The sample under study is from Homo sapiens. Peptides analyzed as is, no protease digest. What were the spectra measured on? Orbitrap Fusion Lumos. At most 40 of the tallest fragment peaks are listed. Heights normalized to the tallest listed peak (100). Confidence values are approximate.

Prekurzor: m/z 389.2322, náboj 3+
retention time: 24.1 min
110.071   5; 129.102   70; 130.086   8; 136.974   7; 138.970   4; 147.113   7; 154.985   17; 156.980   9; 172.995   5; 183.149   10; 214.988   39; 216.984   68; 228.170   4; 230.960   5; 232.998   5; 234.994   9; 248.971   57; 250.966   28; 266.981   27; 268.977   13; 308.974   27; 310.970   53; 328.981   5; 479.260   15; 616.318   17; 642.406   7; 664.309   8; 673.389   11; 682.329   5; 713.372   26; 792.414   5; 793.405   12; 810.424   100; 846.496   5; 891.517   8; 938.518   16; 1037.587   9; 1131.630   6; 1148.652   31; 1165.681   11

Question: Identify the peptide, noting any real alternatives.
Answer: KVKPPHGFQK - firm

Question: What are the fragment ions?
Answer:
* 147.113 = y1
* 479.260 = y4
* 616.318 = y5
* 713.372 = y6
* 810.424 = y7
* 938.518 = y8
* 1037.587 = y9
* 228.170 = b2
* 891.517 = b8
* 129.102 = y1-H2O
* 130.086 = y1-NH3
* 793.405 = y7-NH3
* 1165.681 = precursor
* 110.071 = imm. H

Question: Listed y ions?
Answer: y1, y4, y5, y6, y7, y8 and y9.